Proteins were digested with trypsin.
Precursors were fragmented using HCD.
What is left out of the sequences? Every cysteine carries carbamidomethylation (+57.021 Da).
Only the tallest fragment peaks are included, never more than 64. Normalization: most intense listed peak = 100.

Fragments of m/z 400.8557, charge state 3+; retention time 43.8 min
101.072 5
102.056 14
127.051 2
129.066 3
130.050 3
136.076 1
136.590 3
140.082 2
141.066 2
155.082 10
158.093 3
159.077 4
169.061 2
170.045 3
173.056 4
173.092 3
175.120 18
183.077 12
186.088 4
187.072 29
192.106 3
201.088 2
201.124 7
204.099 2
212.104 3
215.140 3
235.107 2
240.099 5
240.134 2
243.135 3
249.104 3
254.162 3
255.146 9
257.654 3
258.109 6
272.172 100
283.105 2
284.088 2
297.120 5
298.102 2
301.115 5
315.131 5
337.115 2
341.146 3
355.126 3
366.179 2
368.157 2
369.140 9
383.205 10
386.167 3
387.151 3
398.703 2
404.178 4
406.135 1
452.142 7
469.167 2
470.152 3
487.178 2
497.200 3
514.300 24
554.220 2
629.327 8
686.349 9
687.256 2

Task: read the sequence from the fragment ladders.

For the precursor at m/z 400.8557 in charge state 3+, the neutral mass is 1199.545 Da.

y ions, from the C-terminus, starting at water plus a proton (19.018):
y1 175.120: +156.102 = R
y2 272.172: +97.052 = P
y4 514.300: +242.128 = a gap that could be E + L/I, or K + N
y5 629.327: +115.027 = D
y6 686.349: +57.022 = G
What remains between the final y ion and the whole peptide (MH+)? 514.20 = an unresolved gap

The b series goes from the N-terminus, and its starting value is a proton (1.007):
b2 201.088: +200.081 = a gap that could be A + E
b3 258.109: +57.021 = G
b4 387.151: +129.042 = E
b(n) 687.256: +300.105 = a gap that could be H + Y, or N + W

Across the two ladders, b 387.151 to the complement of y 686.349: 128.06 = Q

What the steps support is [200.081]GEQGD[242.128]PR; they leave the rest open.

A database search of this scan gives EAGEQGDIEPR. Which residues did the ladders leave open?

The gap of 200.081 is EA, calculated 200.080.
The gap of 242.128 is IE, calculated 242.127.
Its calculated mass is 1199.542 Da, and the precursor gives 1199.545.

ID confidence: high, 99%
Peak labels:
101.07 immonium Q
102.06 a1+
129.07 AG internal
136.59 y2++
158.09 y1-NH3+
159.08 GE-CO internal
169.06 GE-H2O internal
173.06 GD internal
173.09 a2+
175.12 y1+
183.08 b2-H2O+
186.09 QG internal
187.07 GE internal
192.11 y3-H2O++
201.09 b2+
215.14 IE-CO internal
240.10 b3-H2O+
243.14 IE internal
254.16 y2-H2O+
255.15 y2-NH3+
257.65 y4++
258.11 b3+
272.17 y2+
297.12 GEQ-H2O internal
301.12 QGD internal
315.13 GEQ internal
369.14 b4-H2O+
383.21 y3-H2O+
386.17 AGEQ internal
387.15 b4+
398.70 y7-H2O++
497.20 b5-H2O+
514.30 y4+
554.22 b6-H2O+
629.33 y5+
686.35 y6+
687.26 b7+